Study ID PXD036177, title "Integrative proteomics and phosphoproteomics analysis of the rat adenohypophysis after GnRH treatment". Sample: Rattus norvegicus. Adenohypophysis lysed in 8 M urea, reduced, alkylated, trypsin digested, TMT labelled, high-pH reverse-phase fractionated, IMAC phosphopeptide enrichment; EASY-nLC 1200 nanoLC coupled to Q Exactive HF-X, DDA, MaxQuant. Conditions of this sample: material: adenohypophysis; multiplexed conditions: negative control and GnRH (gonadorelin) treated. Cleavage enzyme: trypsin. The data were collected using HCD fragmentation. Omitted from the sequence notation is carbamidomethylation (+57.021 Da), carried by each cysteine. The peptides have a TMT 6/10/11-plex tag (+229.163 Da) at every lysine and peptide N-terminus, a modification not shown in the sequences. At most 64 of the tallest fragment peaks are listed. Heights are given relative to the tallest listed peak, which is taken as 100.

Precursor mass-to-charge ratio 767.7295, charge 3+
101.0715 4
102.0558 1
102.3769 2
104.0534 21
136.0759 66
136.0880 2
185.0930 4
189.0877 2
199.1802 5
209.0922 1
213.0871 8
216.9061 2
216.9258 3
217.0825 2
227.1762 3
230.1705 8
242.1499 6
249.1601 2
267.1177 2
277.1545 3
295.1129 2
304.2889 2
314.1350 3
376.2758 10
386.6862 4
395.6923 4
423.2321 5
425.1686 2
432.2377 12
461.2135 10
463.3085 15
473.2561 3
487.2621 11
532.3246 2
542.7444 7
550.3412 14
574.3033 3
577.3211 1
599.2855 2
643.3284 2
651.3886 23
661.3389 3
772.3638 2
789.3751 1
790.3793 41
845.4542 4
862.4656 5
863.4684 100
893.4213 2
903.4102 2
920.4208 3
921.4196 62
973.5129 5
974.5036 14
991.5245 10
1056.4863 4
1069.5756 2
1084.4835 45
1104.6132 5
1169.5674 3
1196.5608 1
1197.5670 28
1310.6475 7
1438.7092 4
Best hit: GGETSEMYLIQPDTSSK
Confidence: 99%
Modifications: only the fixed ones; Formula: C93[13C]8H163N21[15N]2O35S; Theoretical neutral mass: 2300.1612 Da; Matched intensity: 91%; Backbone bonds with an ion: 13 of 16; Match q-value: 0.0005; Protein's organism: Rattus norvegicus; Precursor neutral mass: 2300.167 Da; Residues whose order the peaks leave open: G1-E3, P12-D13
Assigned peaks: 863.47 -> y6; 136.08 -> imm. Y; 921.42 -> b7; 1084.48 -> b8; 790.38 -> b6; 1197.57 -> b9; 651.39 -> y4; 104.05 -> imm. M; 463.31 -> y2; 974.50 -> y7-NH3; 550.34 -> y3; 432.24 -> y6(2+); 487.26 -> y7-H2O(2+); 991.52 -> y7; 376.28 -> y1; 230.17 -> intact tag; 213.09 -> int. PD; 1310.65 -> b10; 242.15 -> int. IQ; 973.51 -> y7-H2O; 423.23 -> y6-H2O(2+); 1104.61 -> y8; 199.18 -> int. LI-CO; 1438.71 -> b11; 1056.49 -> a8; 101.07 -> imm. Q; 845.45 -> y6-H2O; 185.09 -> int. PD-CO; 661.34 -> b5; 314.14 -> int. PDT; 277.15 -> int. YL; 1169.57 -> a9; 574.30 -> b4; 473.26 -> b3; 227.18 -> int. LI; 893.42 -> a7; 249.16 -> int. YL-CO; 189.09 -> int. TS; 532.32 -> y3-H2O; 295.11 -> int. MY; 643.33 -> b5-H2O; 903.41 -> b7-H2O; 267.12 -> int. MY-CO; 772.36 -> b6-H2O; 217.08 -> int. SE; 102.06 -> imm. E